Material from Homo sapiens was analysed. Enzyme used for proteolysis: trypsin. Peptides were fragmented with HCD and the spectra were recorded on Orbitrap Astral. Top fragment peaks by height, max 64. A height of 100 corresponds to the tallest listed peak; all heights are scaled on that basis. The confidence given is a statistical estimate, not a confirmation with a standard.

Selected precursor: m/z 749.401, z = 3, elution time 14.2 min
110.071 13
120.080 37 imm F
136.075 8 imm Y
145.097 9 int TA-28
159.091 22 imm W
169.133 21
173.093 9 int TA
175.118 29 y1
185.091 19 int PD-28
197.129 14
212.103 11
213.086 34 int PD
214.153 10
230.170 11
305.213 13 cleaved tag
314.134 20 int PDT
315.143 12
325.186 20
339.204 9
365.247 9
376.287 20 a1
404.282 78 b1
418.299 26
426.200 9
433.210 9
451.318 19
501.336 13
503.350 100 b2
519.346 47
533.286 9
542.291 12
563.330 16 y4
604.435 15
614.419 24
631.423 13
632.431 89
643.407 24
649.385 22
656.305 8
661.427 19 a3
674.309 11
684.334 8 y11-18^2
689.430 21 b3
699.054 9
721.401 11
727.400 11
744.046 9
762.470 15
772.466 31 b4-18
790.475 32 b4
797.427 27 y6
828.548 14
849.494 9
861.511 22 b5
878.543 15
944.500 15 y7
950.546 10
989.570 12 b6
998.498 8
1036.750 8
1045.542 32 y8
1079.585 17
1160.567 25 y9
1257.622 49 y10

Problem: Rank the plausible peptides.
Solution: [TMTpro]-VVWTAQPDTFAYFQLR (prob. 99%)